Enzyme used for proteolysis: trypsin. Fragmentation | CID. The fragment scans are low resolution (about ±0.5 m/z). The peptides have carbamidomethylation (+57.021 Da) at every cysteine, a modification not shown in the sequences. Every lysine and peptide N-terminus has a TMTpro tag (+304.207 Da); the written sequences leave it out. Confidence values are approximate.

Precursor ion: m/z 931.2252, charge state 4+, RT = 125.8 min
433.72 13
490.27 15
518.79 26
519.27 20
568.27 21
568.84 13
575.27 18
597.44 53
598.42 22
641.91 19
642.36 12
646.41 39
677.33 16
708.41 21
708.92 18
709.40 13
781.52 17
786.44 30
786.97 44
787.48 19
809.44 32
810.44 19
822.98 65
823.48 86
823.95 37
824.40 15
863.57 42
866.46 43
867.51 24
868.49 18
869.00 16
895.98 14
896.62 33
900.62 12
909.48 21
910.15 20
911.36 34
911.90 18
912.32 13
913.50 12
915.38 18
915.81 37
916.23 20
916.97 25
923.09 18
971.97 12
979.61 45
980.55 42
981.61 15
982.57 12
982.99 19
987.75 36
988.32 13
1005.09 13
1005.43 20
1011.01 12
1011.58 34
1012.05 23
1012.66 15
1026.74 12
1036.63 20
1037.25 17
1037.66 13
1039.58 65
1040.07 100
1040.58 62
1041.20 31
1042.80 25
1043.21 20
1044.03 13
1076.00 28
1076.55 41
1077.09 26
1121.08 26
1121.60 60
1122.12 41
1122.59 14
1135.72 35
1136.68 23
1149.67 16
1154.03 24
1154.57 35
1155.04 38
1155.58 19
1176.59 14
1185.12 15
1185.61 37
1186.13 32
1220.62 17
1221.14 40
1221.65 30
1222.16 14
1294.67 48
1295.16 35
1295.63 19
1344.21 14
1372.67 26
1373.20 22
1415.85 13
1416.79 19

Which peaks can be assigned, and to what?
- y5, 597.44
- y7 +AL, 781.52
- y9 +TE, 1011.58
- y12 +PFC, 1415.85
- y12^2, 708.41
- y13^2 +R, 786.44
- y16^2 +DNY, 982.99
- y17^2 +G, 1011.01
- y18^2 +G, 1039.58
- y19^2 +Y, 1121.08
- y20^2 +Q, 1185.12
- y21^2 +A, 1220.62
- y24^2 +GVM[+15.9949], 1372.67
- b4, 646.41
- b5 +Y, 809.44
- b6 +G, 866.46
- b7 +L, 979.61
- b8 +G, 1036.63
- b9 +V, 1135.72
- b18^2, 1076.00
- b19^2 +R, 1154.03
- y5 isotope, 598.42
- b5 isotope, 810.44
- b6 isotope, 867.51
- b9 isotope, 1136.68

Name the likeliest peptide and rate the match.
QAAAYGLGVM[+15.9949]AQYGGDNYRPFCTEALPLLVR
Assignment confidence: 0.99

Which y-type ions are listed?
y5, y7, y9, y12, y13, y16, y17, y18, y19, y20, y21 and y24.

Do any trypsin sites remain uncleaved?
None present.

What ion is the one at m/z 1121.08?
m/z 1121.08 is identified as y19^2, representing the last 19 residues (YGGDNYRPFCTEALPLLVR), charge 2+.